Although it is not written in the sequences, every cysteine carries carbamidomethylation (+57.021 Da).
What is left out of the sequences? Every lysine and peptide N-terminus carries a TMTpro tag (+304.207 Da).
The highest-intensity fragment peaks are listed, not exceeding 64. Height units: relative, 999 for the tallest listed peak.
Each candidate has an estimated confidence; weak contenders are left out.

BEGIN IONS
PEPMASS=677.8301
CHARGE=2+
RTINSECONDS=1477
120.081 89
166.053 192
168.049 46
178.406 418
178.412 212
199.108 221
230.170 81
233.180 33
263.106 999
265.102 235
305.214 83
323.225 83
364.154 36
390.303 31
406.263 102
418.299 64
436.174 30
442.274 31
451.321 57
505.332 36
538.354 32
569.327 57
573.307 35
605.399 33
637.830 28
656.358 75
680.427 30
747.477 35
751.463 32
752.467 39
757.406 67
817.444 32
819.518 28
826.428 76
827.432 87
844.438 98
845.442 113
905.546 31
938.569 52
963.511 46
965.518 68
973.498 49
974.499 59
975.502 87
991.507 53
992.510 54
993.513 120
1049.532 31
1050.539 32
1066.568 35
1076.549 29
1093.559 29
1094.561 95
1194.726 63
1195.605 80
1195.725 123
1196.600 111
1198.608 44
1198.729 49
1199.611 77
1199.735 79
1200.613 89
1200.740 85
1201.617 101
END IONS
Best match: TYSTSFTPM(ox) (confidence 99%)
Elemental formula: C54[13C]7H92N10[15N]2O20S
Error: +0.7 ppm
Share of listed intensity explained: 41%
Bond coverage: 8 of 8
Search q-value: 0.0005
Protein: Glutathione reductase, mitochondrial (GSR, P00390)
Location: 442-450
Order not shown by the fragments: none
Labelled peaks: F immonium = 120.081 | y1 = 166.053 | y2-CH4SO = 199.108 | y2 = 263.106 | cleaved tag = 305.214 | y3 = 364.154 | b1 = 406.263 | b2 = 569.327 | b3 = 656.358 | b4 = 757.406 | b5-H2O = 826.428 | b5 = 844.438 | a6 = 963.511 | b6-H2O = 973.498 | b6-H2O M+1 = 974.499 | b6 = 991.507 | b6 M+1 = 992.510

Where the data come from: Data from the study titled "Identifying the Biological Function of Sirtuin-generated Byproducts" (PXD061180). The biological source of the sample is Homo sapiens. Experimental condition: strain: HCT116; material: cell lysate; extract: soluble fraction after 48-58 °C heat gradient; multiplexed treatments: water control, O-acetyl-ADP-ribose, ADP-ribose, nicotinamide, NAD, AMP (1 mM each). Proteins were proteolysed with trypsin. Acquisition details: instrument Orbitrap Fusion Lumos, fragmentation HCD.